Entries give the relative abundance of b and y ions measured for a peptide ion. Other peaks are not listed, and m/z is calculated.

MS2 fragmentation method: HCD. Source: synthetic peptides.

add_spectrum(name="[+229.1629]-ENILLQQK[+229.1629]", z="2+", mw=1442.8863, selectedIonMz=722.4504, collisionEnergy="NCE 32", peak_list=[(359.213,0.490,"b1"),(376.276,0.490,"y1"),(473.256,0.610,"b2"),(486.326,0.030,"y6²⁺"),(504.334,0.520,"y2"),(586.340,0.760,"b3"),(632.393,0.710,"y3"),(699.424,1.000,"b4"),(745.477,0.730,"y4"),(812.508,0.670,"b5"),(858.561,0.640,"y5"),(940.567,0.390,"b6"),(971.645,0.170,"y6"),(1068.625,0.240,"b7"),(1085.688,0.310,"y7")])

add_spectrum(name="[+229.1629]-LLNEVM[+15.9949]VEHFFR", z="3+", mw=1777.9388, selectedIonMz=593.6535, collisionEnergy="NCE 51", peak_list=[(175.119,0.360,"y1"),(303.661,0.050,"y4²⁺"),(322.187,0.140,"y2"),(343.254,1.000,"b1"),(368.182,0.010,"y5²⁺"),(456.338,0.700,"b2"),(469.256,0.220,"y3"),(570.381,0.860,"b3"),(606.315,0.230,"y4"),(699.424,0.600,"b4"),(735.357,0.090,"y5"),(798.492,0.070,"b5"),(834.426,0.070,"y6")])

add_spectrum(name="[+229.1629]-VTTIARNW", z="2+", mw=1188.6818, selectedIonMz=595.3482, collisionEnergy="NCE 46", peak_list=[(205.097,0.050,"y1"),(319.140,0.070,"y2"),(329.239,0.360,"b1"),(430.286,0.340,"b2"),(436.282,0.110,"b6²⁺"),(475.241,0.040,"y3"),(493.303,0.020,"b7²⁺"),(531.334,1.000,"b3"),(546.278,0.050,"y4"),(644.418,0.370,"b4"),(659.362,0.050,"y5"),(715.455,0.210,"b5"),(760.410,0.040,"y6"),(861.458,0.090,"y7")])

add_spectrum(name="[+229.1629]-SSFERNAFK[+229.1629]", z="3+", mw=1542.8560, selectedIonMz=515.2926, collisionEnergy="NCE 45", peak_list=[(317.202,0.290,"b1"),(376.276,1.000,"y1"),(404.234,0.730,"b2"),(418.727,0.160,"b5²⁺"),(432.766,0.140,"y5²⁺"),(475.748,0.090,"b6²⁺"),(511.267,0.050,"b7²⁺"),(523.344,0.580,"y2"),(551.303,0.680,"b3"),(584.801,0.040,"b8²⁺"),(614.338,0.030,"y8²⁺"),(680.345,0.470,"b4"),(708.424,0.280,"y4"),(836.446,0.050,"b5"),(1021.526,0.010,"b7"),(1168.595,0.020,"b8")])

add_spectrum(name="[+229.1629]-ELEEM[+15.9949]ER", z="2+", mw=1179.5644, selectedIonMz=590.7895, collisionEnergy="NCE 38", peak_list=[(175.119,1.000,"y1"),(304.162,0.143,"y2"),(359.213,0.428,"b1"),(472.297,0.286,"b2"),(580.240,0.071,"y4"),(601.339,0.714,"b3"),(730.382,0.714,"b4"),(822.366,0.071,"y6"),(877.417,0.071,"b5")])

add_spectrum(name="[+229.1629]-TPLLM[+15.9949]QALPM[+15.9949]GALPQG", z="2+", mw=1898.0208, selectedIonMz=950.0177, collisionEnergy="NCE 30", peak_list=[(204.098,0.100,"y2"),(301.151,1.000,"y3"),(331.218,0.050,"b1"),(414.235,0.080,"y4"),(541.355,0.030,"b3"),(654.439,0.070,"b4"),(786.381,0.100,"y8"),(801.474,0.040,"b5"),(929.533,0.050,"b6"),(1000.570,0.150,"b7"),(1113.654,0.530,"b8"),(1485.801,0.030,"b12"),(1598.885,0.050,"b13")])

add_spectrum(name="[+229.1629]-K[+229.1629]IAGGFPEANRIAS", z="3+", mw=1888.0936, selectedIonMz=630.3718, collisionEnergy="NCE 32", peak_list=[(106.050,0.020,"y1"),(177.087,0.050,"y2"),(294.218,0.310,"b1²⁺"),(350.760,0.340,"b2²⁺"),(386.278,0.450,"b3²⁺"),(414.789,0.150,"b4²⁺"),(429.227,0.280,"y8²⁺"),(443.300,0.490,"b5²⁺"),(446.272,0.020,"y4"),(516.834,1.000,"b6²⁺"),(560.315,0.040,"y5"),(565.360,0.020,"b7²⁺"),(587.428,0.060,"b1"),(629.882,0.520,"b8²⁺"),(631.352,0.300,"y6"),(665.400,0.170,"b9²⁺"),(700.512,0.010,"b2"),(722.422,0.080,"b10²⁺"),(760.395,0.070,"y7"),(771.549,0.010,"b3"),(828.571,0.010,"b4"),(857.448,0.370,"y8"),(885.592,0.050,"b5"),(1032.661,0.070,"b6"),(1061.537,0.040,"y10"),(1118.559,0.110,"y11"),(1189.596,0.090,"y12"),(1302.680,0.040,"y13")])

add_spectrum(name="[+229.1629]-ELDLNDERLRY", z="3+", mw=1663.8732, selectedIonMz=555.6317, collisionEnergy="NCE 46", peak_list=[(182.081,0.030,"y1"),(304.187,0.060,"y4²⁺"),(338.182,0.080,"y2"),(359.213,0.460,"b1"),(368.709,0.170,"y5²⁺"),(451.266,0.160,"y3"),(472.297,0.250,"b2"),(539.786,0.050,"y8²⁺"),(587.324,1.000,"b3"),(700.408,0.060,"b4"),(814.451,0.030,"b5"),(929.478,0.040,"b6")])

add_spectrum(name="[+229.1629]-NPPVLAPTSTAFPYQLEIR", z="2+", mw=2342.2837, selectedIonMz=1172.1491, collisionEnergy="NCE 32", peak_list=[(175.119,0.080,"y1"),(288.203,0.120,"y2"),(344.213,1.000,"b1"),(417.246,0.020,"y3"),(441.266,0.180,"b2"),(530.330,0.030,"y4"),(538.319,0.020,"b3"),(637.387,0.230,"b4"),(658.388,0.020,"y5"),(750.471,0.250,"b5"),(761.899,0.010,"y13²⁺"),(797.417,0.010,"y14²⁺"),(821.508,0.300,"b6"),(918.504,0.130,"y7"),(952.020,0.010,"y17²⁺"),(1000.546,0.520,"y18²⁺"),(1065.573,0.030,"y8"),(1136.610,0.030,"y9"),(1237.658,0.020,"y10"),(1278.725,0.020,"b11"),(1324.690,0.020,"y11"),(1425.794,0.040,"b12"),(1522.790,0.190,"y13"),(1593.827,0.060,"y14"),(1706.911,0.040,"y15")])

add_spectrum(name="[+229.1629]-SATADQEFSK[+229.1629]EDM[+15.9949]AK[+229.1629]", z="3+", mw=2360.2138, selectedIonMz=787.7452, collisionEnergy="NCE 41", peak_list=[(317.202,0.540,"b1"),(376.276,0.440,"y1"),(388.239,0.410,"b2"),(447.313,0.380,"y2"),(489.287,0.400,"b3"),(560.324,0.230,"b4"),(594.348,0.040,"y3"),(675.351,1.000,"b5"),(709.375,0.010,"y4"),(762.409,0.090,"b10²⁺"),(803.410,0.280,"b6"),(826.930,0.090,"b11²⁺"),(838.418,0.010,"y5"),(884.444,0.190,"b12²⁺"),(932.452,0.270,"b7"),(993.480,0.020,"b14²⁺"),(1079.521,0.110,"b8"),(1166.553,0.060,"b9")])

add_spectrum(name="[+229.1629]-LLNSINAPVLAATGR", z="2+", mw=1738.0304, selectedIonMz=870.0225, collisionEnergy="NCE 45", peak_list=[(175.119,0.050,"y1"),(232.140,0.050,"y2"),(333.188,0.040,"y3"),(343.254,1.000,"b1"),(404.225,0.110,"y4"),(428.256,0.020,"y9²⁺"),(456.338,0.310,"b2"),(475.262,0.070,"y5"),(570.381,0.300,"b3"),(588.346,0.050,"y6"),(657.413,0.380,"b4"),(687.415,0.020,"y7"),(770.497,0.130,"b5"),(784.468,0.130,"y8"),(855.505,0.060,"y9"),(884.540,0.210,"b6"),(955.577,0.130,"b7"),(969.548,0.060,"y10"),(1082.632,0.020,"y11"),(1151.699,0.020,"b9"),(1169.664,0.040,"y12"),(1283.707,0.040,"y13"),(1396.791,0.030,"y14")])